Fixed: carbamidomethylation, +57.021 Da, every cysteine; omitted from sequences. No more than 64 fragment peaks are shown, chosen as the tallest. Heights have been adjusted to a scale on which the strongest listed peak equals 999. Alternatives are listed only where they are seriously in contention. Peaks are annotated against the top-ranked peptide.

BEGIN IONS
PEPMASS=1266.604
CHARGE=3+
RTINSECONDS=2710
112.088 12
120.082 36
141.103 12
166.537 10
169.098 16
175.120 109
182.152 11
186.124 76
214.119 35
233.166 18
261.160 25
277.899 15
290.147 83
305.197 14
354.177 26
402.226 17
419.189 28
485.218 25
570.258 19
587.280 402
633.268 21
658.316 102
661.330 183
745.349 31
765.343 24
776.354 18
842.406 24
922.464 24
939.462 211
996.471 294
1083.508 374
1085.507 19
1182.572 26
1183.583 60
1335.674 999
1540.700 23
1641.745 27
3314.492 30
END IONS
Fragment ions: 112.088 -> immonium R-17; 120.082 -> immonium F; 141.103 -> internal AP-28; 169.098 -> internal AP; 175.120 -> y1; 186.124 -> internal NV-28; 214.119 -> internal NV; 290.147 -> y2; 419.189 -> y3; 570.258 -> y5-17; 587.280 -> y5; 658.316 -> y6; 745.349 -> y7; 842.406 -> y8; 939.462 -> y9; 996.471 -> y10; 1083.508 -> y11; 1182.572 -> y12; 1540.700 -> y15; 1641.745 -> y16
Sequence: [+42.0106]-DPLKNQDEINKNVMSAFGLTDDQVSGPPSAPAEDR [0.90]
Chemical formula: C160H253N45O60S | Calculated monoisotopic mass: 3796.7850 Da | Share of listed intensity explained: 56% | Taxon: Homo sapiens | Observed mass: 3796.790 Da | Order not fixed by the main ion series: D1-L19, D21-Q23, P31-A32

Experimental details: Material from Homo sapiens was analysed. MS/MS fragmentation: HCD.